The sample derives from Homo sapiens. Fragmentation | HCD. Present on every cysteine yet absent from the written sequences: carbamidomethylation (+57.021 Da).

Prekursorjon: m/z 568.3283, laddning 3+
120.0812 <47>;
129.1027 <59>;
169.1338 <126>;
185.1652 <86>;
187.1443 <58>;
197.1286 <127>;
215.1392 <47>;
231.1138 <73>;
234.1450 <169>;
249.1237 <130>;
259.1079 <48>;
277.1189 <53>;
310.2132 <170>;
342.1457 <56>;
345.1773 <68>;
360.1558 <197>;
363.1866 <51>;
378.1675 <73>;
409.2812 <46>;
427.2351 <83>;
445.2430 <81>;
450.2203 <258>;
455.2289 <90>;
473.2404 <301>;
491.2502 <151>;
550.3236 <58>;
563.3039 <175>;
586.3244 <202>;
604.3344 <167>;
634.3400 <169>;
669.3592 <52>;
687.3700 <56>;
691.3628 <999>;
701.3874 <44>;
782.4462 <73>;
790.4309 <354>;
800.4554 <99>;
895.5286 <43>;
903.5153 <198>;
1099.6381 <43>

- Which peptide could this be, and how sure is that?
    EFTIIPVLVGALSESK, probability 99%

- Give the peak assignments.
  120.08 Imm-F, 129.10 y1-H2O, 169.13 internal PV-CO, 187.14 internal TI-CO, 197.13 internal PV, 215.14 internal TI, 234.15 y2, 249.12 a2, 259.11 b2-H2O, 277.12 b2, 310.21 internal IPV, 345.18 y3-H2O, 360.16 b3-H2O, 363.19 y3, 378.17 b3, 409.28 internal PVLV, 450.22 y4, 473.24 b4-H2O, 491.25 b4, 550.32 y11 2+, 563.30 y5, 586.32 b5-H2O, 604.33 b5, 634.34 y6, 691.36 y7, 701.39 b6, 782.45 b7-H2O, 790.43 y8, 800.46 b7, 895.53 b8-H2O, 903.52 y9, 1099.64 y11

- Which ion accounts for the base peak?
  The peak at m/z 691.3628 is assigned to y7, which represents the last 7 residues (GALSESK), charge 1+.

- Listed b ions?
  b2, b3, b4, b5, b6 and b7.

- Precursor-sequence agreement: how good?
  The theoretical m/z is 568.3257, which gives an error of +4.6 ppm.

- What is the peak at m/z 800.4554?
  Assignment for m/z 800.4554: b7, i.e. the first 7 residues (EFTIIPV), charge 1+.